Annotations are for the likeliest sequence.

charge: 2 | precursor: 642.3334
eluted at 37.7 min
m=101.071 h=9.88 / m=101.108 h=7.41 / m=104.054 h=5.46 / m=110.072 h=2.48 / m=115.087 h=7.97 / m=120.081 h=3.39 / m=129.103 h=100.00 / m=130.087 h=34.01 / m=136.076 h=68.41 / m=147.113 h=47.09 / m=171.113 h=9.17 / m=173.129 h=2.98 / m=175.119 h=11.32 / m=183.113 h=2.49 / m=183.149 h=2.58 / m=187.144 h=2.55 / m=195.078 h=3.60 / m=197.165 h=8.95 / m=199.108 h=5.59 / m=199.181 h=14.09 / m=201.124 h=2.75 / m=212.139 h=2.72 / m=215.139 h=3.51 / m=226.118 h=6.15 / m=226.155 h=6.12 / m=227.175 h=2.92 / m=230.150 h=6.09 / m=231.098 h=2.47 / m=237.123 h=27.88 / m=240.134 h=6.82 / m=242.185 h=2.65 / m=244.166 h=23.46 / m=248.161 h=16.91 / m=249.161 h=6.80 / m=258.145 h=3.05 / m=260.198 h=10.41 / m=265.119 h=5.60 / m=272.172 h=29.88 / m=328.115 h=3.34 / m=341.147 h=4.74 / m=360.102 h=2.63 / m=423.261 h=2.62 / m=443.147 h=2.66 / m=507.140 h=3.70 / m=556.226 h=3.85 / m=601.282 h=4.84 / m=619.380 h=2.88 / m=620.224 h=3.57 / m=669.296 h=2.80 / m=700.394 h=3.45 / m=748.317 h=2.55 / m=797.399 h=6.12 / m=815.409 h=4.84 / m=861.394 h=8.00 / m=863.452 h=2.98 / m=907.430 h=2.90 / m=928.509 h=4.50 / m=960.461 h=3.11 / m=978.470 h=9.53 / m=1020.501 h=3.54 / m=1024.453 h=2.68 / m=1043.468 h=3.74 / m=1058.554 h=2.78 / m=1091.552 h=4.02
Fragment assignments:
147.113,y1
260.198,y2
423.261,y3
242.185,b2
601.282,b5
748.317,b6
861.394,b7
1024.453,b8
129.103,y1-H2O
130.087,y1-NH3
619.380,y5-CH4SO
863.452,y7-CH4SO
978.470,y8-CH4SO
797.399,b7-CH4SO
960.461,b8-CH4SO
101.108,a1
360.102,internal DED
507.140,internal DEDM(ox)
104.054,imm. M
136.076,imm. Y
Candidate: KLDEDM(ox)LYIK (confident)
Mods: oxidation on M6; Molecular formula: C57H94N12O19S; Precursor error: +3.4 ppm; Share of listed intensity explained: 53%; Backbone bonds with an ion: 6 of 9; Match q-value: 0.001; Observed mass: 1282.652 Da; Residues the ladder does not order: K1-L2, D3-D5

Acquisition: Enzyme: trypsin. Run on Q Exactive.